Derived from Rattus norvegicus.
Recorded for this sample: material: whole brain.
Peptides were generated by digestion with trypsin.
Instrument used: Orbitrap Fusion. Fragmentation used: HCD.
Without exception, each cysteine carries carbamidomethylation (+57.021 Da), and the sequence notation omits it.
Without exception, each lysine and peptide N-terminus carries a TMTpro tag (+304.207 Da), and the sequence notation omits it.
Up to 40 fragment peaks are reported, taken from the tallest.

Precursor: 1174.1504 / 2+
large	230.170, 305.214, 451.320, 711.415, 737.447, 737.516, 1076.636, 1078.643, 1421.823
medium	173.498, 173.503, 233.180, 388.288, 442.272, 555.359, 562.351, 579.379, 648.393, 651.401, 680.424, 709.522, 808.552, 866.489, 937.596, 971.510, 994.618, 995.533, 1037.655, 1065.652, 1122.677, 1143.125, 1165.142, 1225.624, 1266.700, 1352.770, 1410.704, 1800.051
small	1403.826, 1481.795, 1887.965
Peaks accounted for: 451.320 [y1], 737.516 [b1], 305.214 [tag ion], 737.447 [y4], 937.596 [b3], 808.552 [b2], 579.379 [y2], 1165.142 [precursor-H2O++], 1410.704 [y11], 1065.652 [b5], 1352.770 [b8], 994.618 [b4], 709.522 [a1], 562.351 [y2-NH3], 1225.624 [y8], 866.489 [y5], 680.424 [y3], 1037.655 [a5], 1122.677 [b6], 995.533 [y6]
Assignment: KAEGAGTEEEGTQK (secure, 99%)
Modifications: only the fixed ones; Formula: C81[13C]21H170N20[15N]6O35; Monoisotopic mass: 2346.2849 Da; Bonds covered: 12 of 13; Source protein: Brain acid soluble protein 1 (Basp1, Q05175)